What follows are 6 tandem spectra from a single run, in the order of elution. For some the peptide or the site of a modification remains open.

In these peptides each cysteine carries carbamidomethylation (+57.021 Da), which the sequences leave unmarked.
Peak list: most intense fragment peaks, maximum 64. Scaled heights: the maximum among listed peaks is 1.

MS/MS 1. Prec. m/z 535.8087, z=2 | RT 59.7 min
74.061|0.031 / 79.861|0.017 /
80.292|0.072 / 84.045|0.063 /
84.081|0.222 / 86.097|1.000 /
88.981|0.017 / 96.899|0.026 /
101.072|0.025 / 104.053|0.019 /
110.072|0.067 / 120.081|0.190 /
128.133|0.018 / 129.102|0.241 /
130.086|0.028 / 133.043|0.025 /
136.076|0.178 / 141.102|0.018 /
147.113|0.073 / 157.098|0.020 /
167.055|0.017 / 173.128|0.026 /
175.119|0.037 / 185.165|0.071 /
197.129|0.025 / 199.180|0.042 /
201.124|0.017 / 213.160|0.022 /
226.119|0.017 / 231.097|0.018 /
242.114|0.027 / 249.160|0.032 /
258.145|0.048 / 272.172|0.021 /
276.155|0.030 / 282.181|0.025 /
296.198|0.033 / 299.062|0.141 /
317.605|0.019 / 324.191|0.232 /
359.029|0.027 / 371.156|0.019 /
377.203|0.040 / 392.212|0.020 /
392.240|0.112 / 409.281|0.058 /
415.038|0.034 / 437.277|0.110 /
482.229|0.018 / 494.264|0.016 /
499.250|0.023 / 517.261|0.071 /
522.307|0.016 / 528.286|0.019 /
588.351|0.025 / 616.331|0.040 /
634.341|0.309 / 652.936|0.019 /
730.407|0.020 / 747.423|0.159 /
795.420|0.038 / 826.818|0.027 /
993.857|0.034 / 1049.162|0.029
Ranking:
* (-17.03)-QLVLVGTTEK [0.99]
Bonds covered: 5 of 9 | Neutral mass: 1069.603 Da
Labelled peaks: 86.097 imm. L/I, 634.341 y6, 129.102 y1-H2O, 324.191 b3, 84.081 imm. K-NH3, 747.423 y7, 437.277 b4, 147.113 y1, 185.165 int(LV-CO), 517.261 y5-H2O, 84.045 a1, 409.281 a4, 258.145 y2-H2O, 377.203 y3, 616.331 y6-H2O, 296.198 a3, 74.061 imm. T, 276.155 y2, 130.086 y1-NH3, 197.129 a2, 101.072 imm. Q, 213.160 int(LV), 157.098 int(VG), 231.097 int(TE)

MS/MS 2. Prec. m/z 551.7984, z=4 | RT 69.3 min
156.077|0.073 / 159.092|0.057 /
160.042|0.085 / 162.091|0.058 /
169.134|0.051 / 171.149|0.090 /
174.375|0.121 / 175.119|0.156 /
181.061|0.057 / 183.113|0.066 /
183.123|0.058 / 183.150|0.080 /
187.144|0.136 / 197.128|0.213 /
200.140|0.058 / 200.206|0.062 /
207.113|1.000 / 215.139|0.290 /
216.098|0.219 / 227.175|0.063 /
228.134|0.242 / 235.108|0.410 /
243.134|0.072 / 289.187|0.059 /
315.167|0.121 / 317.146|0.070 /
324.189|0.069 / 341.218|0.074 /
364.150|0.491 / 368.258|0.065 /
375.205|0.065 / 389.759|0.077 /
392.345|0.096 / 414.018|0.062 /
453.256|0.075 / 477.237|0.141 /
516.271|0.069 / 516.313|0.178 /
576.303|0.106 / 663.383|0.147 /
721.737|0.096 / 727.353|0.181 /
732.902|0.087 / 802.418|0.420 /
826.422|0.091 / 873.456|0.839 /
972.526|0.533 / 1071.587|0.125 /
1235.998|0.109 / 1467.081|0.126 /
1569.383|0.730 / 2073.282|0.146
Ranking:
* SFEIVQITSQVVAGTNHFVK [0.90]
Bonds covered: 9 of 19 | Neutral mass: 2203.164 Da
Labelled peaks: 207.113 a2, 873.456 y8, 972.526 y9, 364.150 b3, 802.418 y7, 235.108 b2, 215.139 int(IT), 228.134 int(VQ), 216.098 int(SQ), 197.128 y3++, 477.237 b4, 187.144 int(IT-CO), 1071.587 y10, 315.167 int(SQV), 576.303 b5, 341.218 int(IVQ), 243.134 int(EI), 317.146 int(TSQ), 200.140 int(VQ-CO)

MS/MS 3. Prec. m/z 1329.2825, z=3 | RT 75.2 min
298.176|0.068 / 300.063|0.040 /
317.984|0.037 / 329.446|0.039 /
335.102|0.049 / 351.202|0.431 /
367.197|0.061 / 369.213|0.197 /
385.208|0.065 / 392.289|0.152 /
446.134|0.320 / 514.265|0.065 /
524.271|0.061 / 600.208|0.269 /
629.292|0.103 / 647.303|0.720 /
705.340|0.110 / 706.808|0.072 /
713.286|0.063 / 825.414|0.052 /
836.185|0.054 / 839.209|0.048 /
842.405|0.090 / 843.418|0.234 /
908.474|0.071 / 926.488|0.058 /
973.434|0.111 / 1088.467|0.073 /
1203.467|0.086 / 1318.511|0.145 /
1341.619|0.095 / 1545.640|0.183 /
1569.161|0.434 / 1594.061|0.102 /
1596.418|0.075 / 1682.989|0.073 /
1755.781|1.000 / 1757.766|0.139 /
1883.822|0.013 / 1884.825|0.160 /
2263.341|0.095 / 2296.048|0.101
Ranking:
* CSSQPGLTYDPVPSLSPITTEPINLDDDMHAEQTEK [0.90]
Bonds covered: 9 of 35 | Neutral mass: 3984.826 Da
Labelled peaks: 1755.781 y15, 647.303 int(PGLTYD), 446.134 b4-NH3, 600.208 b6-NH3, 369.213 int(PGLT), 1545.640 y13, 1884.825 y16, 1318.511 y11, 973.434 y8, 705.340 y6, 842.405 y7, 1088.467 y9, 298.176 int(PSL), 385.208 int(PSLS), 713.286 b7-NH3, 335.102 b3

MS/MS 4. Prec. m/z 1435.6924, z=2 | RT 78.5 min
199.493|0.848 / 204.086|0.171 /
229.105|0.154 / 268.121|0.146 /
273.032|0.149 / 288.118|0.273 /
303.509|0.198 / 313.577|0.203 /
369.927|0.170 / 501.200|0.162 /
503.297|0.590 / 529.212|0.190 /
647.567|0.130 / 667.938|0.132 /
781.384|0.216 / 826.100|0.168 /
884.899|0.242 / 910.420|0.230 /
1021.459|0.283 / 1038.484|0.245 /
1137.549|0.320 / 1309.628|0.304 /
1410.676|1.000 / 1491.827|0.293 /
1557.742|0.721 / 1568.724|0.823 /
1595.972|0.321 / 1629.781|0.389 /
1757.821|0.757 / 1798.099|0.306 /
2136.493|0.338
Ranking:
* LSEALEQENVEAFTTAVQEYDNITR [0.90]
Bonds covered: 8 of 24 | Neutral mass: 2869.370 Da
Labelled peaks: 1410.676 y12, 1757.821 y15, 1557.742 y13, 1137.549 y9, 1309.628 y11, 1021.459 y8-NH3, 288.118 int(SEA), 1038.484 y8, 910.420 y7, 781.384 y6

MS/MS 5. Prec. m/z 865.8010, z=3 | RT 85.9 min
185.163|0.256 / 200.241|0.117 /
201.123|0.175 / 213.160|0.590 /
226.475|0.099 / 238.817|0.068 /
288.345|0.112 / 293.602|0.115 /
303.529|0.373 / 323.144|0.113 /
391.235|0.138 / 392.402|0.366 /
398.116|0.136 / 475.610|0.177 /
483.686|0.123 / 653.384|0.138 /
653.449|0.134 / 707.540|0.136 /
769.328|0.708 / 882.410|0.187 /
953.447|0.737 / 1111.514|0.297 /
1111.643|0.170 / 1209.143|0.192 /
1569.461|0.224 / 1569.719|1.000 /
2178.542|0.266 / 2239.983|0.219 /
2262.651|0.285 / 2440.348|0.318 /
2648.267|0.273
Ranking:
* LVLSPPPVPLSLEAASAAIYEAACR [0.60]
Neutral mass: 2594.381 Da
Labelled peaks: 953.447 y8, 769.328 y6, 213.160 b2, 1111.514 y10, 185.163 a2, 882.410 y7, 391.235 int(PPPV)

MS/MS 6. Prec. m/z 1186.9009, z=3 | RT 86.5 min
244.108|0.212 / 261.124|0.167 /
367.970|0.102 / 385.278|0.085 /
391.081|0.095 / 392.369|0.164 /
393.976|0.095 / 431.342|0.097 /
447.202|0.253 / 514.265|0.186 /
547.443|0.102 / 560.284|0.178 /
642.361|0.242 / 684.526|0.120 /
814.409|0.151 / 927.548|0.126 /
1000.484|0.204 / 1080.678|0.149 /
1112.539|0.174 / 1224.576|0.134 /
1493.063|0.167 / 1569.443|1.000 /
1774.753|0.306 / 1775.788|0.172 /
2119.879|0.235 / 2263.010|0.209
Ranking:
* LLGWGEENNVPYWLIANSWNSDWGDKGYFK [0.60]
Neutral mass: 3557.681 Da
Labelled peaks: 447.202 int(PYW), 642.361 y5, 1000.484 y8, 514.265 y4, 560.284 int(PYWL), 1112.539 b10, 814.409 y7

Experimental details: The sample analysed here came from Schistosoma mansoni. Experimental condition: material: esophageal fragment; time: adult, 45 days after mouse infection. Peptides were generated by digestion with trypsin.